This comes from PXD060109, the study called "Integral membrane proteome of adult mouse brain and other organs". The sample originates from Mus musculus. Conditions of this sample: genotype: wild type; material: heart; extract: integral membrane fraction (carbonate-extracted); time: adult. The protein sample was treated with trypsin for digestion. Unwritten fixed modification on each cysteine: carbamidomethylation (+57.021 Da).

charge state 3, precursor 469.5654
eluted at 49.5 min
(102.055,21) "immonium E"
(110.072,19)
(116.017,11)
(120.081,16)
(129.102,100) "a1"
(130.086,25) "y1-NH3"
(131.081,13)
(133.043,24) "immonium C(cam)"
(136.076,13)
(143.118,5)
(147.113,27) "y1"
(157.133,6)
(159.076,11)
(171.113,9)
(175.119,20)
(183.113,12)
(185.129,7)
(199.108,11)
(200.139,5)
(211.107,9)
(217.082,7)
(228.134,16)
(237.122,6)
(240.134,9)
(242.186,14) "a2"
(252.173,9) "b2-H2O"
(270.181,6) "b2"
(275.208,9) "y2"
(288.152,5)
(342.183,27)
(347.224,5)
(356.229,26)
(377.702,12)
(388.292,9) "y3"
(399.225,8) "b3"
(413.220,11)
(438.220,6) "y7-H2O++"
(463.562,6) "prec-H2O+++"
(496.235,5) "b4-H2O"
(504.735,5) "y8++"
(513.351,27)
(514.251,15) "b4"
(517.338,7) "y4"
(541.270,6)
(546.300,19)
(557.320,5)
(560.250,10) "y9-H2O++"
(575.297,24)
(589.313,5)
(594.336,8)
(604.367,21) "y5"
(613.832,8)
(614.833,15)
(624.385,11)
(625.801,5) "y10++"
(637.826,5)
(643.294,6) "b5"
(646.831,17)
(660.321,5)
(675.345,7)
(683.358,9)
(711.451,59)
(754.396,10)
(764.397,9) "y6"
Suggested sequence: [+27.9949]-KLEDECSELKK
Est. probability: 85%
Modifications: formylation on the N-terminus
Calculated monoisotopic mass: 1405.6759 Da
Precursor mass error: -1.1 ppm
Share of listed intensity explained: 39%
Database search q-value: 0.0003